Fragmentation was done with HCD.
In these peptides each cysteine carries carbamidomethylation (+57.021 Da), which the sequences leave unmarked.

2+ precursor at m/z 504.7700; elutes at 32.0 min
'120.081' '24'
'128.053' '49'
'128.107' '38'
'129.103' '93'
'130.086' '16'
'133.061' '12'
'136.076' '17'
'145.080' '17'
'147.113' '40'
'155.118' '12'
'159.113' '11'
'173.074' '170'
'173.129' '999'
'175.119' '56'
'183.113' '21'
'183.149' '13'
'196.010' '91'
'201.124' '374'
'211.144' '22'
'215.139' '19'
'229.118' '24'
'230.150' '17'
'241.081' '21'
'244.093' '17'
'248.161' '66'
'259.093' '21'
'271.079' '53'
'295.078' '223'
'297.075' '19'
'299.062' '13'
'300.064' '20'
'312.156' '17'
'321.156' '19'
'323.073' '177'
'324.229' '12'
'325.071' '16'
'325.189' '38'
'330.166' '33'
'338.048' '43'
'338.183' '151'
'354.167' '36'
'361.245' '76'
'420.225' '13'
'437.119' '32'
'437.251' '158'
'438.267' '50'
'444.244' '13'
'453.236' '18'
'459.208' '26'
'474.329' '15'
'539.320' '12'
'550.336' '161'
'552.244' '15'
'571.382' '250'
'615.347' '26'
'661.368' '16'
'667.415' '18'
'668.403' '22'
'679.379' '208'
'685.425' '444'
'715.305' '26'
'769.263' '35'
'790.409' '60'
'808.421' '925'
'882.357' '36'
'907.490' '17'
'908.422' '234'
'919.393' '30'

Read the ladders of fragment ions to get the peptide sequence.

For precursor m/z 504.7700 and charge 2+: neutral mass 1007.525 Da.

y series, reading in from the C-terminus, initial value water plus a proton (19.018):
y1 175.119: +156.101 = R
y2 338.183: +163.064 = Y
y3 437.251: +99.068 = V
y4 550.336: +113.085 = L/I
y5 679.379: +129.043 = E
y6 808.421: +129.042 = E
y7 907.490: +99.069 = V
Final y -> MH+: 101.04 = T

In the b series, reading runs from the N-terminus and begins at a proton (1.007):
b2 201.124: +200.117 = a gap that fits L/I + S, or T + V (order open)
b3 330.166: +129.042 = E
b4 459.208: +129.042 = E

The matching peptide is TVEEIVYR; 1007.529 Da is its calculated mass. The steps do not tell L from I, so the letters chosen there are not shown by the ladders.

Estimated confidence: 0.99
Fragment annotation:
m/z 175.12: y(1)
m/z 338.18: y(2)
m/z 437.25: y(3)
m/z 550.34: y(4)
m/z 679.38: y(5)
m/z 808.42: y(6)
m/z 907.49: y(7)
m/z 201.12: b(2)
m/z 330.17: b(3)
m/z 459.21: b(4)
m/z 321.16: y(2)-NH3
m/z 420.23: y(3)-NH3
m/z 661.37: y(5)-H2O
m/z 790.41: y(6)-H2O
m/z 183.11: b(2)-H2O
m/z 312.16: b(3)-H2O
m/z 173.13: a(2)
m/z 229.12: internal VE
m/z 241.08: internal EE-H2O
m/z 259.09: internal EE
m/z 136.08: Imm-Y